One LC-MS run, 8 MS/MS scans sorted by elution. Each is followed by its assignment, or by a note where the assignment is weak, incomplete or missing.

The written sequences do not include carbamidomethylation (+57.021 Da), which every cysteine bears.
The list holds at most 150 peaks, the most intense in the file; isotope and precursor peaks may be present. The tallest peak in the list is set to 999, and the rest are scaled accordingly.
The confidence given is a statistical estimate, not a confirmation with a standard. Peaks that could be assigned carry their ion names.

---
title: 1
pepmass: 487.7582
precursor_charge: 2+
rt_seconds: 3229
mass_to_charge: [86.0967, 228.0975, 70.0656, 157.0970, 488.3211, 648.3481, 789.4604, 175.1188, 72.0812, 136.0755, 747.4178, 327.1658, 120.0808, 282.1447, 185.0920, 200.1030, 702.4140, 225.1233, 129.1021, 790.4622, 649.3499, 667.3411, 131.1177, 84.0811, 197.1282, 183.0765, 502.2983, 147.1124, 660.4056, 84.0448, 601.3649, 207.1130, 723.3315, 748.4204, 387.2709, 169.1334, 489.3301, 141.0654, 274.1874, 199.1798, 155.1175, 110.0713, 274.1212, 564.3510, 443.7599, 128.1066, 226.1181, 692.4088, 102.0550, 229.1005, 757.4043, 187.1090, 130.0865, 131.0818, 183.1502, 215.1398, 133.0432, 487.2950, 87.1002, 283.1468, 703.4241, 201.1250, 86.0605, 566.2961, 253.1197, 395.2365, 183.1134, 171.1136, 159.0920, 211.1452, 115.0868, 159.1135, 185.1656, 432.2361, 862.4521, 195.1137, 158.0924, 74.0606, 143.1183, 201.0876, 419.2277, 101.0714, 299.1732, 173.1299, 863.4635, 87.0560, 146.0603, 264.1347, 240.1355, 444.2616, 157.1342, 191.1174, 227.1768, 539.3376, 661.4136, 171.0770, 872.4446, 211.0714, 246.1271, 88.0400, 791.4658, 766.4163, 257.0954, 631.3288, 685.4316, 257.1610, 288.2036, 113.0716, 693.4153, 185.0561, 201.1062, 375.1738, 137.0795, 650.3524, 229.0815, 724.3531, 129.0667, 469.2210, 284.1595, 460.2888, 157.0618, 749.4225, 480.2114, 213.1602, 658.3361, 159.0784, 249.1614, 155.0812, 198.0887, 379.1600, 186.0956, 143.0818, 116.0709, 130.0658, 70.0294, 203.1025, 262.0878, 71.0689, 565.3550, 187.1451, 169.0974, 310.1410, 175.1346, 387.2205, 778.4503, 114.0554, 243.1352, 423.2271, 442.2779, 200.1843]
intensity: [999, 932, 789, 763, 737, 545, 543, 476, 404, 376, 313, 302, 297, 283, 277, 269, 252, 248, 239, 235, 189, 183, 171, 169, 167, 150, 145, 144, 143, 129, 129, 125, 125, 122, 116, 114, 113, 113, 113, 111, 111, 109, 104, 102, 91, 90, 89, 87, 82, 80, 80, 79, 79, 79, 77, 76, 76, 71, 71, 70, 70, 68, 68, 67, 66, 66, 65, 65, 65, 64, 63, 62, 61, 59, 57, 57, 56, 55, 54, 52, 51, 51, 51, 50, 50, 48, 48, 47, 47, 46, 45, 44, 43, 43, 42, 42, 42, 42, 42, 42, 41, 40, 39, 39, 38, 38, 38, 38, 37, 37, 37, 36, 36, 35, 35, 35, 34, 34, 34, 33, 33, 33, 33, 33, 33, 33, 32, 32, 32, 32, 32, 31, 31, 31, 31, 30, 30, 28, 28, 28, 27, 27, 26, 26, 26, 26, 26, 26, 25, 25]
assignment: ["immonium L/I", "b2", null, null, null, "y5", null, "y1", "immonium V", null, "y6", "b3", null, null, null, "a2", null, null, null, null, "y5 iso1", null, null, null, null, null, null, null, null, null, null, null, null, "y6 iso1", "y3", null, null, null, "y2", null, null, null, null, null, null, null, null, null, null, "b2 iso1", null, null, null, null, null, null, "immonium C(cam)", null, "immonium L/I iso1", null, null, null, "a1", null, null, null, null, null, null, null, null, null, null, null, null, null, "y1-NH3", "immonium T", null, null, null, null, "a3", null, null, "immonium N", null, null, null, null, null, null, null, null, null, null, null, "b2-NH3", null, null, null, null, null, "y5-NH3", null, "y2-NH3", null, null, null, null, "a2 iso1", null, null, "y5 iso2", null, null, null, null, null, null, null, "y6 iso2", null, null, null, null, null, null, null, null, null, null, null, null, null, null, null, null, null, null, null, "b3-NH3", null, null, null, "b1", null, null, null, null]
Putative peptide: (+26.02)-SNVCTLVR 0.80

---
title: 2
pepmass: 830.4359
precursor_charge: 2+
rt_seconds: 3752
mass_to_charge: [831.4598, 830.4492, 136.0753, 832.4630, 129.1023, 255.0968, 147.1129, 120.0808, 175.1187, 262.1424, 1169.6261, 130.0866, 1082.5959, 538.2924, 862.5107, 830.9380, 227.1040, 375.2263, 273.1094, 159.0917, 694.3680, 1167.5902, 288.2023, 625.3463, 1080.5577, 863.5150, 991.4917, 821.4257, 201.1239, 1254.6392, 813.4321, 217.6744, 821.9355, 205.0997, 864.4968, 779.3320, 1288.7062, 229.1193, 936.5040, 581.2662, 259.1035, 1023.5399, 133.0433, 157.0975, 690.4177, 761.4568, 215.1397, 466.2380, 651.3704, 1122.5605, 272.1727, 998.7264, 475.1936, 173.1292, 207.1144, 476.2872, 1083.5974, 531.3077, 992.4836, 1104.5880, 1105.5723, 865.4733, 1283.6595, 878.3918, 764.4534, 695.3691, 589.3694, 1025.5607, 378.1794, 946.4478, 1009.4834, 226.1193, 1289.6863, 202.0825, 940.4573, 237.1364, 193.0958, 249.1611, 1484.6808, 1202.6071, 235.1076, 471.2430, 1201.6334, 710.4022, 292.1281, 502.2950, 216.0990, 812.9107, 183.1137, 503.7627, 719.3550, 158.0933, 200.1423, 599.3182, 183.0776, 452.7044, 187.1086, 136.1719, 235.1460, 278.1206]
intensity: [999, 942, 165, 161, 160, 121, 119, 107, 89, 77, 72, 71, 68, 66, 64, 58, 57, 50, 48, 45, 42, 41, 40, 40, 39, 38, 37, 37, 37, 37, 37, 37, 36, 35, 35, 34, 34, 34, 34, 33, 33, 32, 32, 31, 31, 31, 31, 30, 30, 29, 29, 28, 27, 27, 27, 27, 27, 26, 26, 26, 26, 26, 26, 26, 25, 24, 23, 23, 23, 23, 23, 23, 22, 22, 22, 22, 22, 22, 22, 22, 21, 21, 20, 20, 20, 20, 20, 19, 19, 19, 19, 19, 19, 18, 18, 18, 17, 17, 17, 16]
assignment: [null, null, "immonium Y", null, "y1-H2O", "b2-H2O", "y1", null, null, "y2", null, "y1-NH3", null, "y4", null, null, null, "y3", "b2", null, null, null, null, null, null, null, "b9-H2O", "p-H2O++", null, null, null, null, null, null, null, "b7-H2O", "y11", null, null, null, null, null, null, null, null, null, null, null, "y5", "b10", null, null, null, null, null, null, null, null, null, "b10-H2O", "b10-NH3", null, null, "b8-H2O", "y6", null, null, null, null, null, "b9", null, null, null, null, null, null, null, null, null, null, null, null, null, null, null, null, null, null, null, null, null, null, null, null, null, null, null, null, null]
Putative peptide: (+42.01)-TEVSSNHVLIYLDK 0.90

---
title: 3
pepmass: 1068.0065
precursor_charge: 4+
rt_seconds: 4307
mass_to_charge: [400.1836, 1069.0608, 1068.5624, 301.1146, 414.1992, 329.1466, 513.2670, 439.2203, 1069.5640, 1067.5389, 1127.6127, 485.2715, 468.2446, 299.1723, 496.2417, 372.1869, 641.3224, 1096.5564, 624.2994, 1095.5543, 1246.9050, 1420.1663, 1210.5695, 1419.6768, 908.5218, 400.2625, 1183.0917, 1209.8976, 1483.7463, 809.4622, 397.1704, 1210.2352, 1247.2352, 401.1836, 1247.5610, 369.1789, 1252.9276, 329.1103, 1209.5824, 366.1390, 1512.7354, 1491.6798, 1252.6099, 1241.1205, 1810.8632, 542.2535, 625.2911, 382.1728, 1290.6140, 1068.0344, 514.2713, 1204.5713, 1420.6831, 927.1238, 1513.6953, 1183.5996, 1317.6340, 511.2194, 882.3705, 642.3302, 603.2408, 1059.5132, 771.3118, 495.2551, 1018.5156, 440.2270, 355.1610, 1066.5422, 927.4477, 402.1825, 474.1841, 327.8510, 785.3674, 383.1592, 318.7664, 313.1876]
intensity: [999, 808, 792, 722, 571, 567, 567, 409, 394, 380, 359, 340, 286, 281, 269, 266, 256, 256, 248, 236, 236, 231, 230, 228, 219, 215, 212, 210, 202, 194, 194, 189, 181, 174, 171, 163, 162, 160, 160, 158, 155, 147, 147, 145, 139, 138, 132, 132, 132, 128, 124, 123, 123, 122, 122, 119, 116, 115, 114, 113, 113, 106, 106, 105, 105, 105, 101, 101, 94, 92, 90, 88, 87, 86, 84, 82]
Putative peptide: none found

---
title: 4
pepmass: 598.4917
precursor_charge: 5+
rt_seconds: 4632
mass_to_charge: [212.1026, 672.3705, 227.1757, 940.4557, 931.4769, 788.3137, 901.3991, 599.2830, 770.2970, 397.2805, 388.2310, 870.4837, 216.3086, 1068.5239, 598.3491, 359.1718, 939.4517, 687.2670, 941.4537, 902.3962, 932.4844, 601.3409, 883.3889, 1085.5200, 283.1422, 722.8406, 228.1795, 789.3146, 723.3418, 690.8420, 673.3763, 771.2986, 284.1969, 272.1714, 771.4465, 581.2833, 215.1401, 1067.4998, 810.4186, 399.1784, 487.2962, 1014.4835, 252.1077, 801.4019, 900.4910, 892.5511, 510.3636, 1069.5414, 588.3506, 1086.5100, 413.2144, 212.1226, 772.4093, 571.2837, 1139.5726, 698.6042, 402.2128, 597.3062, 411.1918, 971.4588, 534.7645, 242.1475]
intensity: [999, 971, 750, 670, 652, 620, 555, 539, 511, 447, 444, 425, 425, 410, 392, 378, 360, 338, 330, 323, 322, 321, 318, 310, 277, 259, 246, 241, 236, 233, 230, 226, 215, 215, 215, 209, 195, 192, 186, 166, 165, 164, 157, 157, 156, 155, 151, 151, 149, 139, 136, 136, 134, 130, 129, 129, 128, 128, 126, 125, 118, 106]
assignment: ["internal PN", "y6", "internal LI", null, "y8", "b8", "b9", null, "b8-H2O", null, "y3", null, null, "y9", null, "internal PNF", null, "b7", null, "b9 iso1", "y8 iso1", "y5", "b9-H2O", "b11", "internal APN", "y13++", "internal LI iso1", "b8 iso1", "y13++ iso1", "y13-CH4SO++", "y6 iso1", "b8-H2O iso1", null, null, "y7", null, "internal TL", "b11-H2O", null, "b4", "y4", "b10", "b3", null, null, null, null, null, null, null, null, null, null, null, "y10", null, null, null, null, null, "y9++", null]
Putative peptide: GGHFCGATLIAPNFVM(+15.99)SAAHCVANVNVR with an M+2 precursor 0.95

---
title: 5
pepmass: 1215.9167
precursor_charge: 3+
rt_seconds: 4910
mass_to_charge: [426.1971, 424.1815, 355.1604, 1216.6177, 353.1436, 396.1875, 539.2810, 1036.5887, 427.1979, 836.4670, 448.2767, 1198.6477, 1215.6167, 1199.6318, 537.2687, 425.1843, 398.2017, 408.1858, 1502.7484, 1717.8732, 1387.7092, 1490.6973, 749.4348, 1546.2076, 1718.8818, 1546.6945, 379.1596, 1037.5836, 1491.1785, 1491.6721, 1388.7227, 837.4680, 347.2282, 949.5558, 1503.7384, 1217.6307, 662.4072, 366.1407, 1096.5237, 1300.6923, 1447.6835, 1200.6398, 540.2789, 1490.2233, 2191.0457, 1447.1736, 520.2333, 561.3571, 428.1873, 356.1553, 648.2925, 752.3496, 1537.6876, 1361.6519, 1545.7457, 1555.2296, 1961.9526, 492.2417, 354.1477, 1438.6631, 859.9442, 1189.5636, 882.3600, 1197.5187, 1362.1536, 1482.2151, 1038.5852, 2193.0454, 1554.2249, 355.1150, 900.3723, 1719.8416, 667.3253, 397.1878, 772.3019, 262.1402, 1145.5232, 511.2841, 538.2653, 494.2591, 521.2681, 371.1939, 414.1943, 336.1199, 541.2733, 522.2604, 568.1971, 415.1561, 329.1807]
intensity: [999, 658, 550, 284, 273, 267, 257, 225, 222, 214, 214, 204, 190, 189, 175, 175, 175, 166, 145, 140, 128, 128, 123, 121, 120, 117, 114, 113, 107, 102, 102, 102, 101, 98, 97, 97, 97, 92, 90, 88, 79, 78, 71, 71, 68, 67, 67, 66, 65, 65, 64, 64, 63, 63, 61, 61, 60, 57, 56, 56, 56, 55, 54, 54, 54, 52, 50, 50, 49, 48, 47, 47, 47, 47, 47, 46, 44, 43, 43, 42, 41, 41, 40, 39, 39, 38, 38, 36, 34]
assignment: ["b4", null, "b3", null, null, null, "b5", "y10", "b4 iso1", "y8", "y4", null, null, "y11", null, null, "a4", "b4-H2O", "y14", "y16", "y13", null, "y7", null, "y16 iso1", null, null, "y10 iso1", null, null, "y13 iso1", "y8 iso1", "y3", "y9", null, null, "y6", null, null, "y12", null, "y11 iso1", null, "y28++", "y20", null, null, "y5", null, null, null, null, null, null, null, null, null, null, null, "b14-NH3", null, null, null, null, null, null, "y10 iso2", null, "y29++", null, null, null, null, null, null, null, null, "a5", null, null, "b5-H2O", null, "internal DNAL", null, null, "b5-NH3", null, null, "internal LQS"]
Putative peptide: (+26.02)-VDNALQSGNSQESVTEQDSKDSTYSLSSTLTLSK 0.80

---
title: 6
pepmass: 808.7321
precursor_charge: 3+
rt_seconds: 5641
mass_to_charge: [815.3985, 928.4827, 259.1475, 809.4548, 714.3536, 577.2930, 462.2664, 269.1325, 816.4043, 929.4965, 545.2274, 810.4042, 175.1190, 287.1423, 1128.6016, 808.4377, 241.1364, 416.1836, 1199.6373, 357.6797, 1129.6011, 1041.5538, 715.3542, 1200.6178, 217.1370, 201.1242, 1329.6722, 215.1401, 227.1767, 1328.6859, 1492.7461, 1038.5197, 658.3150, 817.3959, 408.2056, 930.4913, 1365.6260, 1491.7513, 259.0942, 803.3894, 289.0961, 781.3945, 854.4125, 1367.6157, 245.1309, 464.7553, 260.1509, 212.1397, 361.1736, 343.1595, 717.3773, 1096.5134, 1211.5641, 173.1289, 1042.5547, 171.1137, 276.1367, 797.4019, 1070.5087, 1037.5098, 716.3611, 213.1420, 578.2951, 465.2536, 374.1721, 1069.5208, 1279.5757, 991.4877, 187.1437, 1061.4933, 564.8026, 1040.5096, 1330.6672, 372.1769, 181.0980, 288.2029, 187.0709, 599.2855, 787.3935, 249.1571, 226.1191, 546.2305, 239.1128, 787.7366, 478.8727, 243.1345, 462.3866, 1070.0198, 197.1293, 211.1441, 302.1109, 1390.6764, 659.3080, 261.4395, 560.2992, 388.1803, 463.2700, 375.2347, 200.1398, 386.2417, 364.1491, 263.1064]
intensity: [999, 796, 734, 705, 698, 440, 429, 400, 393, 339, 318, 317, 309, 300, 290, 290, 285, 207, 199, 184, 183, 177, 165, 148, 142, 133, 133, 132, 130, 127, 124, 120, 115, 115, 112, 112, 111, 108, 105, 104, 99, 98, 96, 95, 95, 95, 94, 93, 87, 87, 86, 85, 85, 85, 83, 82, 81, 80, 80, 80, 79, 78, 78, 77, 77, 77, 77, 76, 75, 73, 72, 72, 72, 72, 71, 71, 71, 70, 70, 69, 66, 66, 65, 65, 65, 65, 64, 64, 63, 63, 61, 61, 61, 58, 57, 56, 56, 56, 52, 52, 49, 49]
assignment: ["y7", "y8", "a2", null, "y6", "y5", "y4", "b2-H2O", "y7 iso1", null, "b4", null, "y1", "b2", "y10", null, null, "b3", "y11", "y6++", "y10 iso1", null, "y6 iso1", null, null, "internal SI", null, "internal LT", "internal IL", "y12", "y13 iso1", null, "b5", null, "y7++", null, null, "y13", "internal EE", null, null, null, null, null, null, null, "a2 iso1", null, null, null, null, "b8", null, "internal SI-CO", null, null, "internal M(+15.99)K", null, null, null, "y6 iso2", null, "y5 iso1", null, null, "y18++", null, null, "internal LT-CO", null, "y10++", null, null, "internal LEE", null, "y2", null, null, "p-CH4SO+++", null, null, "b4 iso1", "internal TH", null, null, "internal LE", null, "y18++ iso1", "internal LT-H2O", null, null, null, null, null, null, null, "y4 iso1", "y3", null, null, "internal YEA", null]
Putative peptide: (+42.01)-MLEEIM(+15.99)KYEASILTHDSSIR 0.85

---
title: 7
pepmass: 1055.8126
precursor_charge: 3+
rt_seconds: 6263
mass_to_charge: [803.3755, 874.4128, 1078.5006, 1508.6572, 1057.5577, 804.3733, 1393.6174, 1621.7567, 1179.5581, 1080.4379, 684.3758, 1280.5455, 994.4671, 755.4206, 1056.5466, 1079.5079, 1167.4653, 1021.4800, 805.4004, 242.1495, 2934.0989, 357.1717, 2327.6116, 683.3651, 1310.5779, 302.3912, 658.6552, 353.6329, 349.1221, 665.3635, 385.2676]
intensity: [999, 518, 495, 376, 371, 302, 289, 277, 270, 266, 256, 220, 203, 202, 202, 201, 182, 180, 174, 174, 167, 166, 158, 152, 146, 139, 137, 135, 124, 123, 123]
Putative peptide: unknown

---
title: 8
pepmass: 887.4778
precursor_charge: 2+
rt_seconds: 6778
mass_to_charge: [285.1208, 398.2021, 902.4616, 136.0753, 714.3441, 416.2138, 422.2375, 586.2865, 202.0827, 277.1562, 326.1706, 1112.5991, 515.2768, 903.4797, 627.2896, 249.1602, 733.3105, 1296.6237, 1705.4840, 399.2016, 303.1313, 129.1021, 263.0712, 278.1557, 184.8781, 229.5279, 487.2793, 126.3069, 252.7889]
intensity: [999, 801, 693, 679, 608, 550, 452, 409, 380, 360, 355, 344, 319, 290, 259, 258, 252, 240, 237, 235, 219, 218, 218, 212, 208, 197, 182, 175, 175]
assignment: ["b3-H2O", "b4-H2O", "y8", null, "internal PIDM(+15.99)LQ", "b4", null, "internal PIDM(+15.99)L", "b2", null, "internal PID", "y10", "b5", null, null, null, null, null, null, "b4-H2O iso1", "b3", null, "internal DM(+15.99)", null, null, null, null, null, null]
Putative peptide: NSTIVFPLPIDM(+15.99)LQGI 0.90

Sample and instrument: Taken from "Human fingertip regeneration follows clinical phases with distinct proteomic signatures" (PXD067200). The sample derives from Homo sapiens. Experimental condition: material: wound fluid; clinical group: fingertip amputation wound; treatment: silicone finger cap. Peptides were produced with trypsin as the protease. The experiment used Q Exactive HF as its mass spectrometer.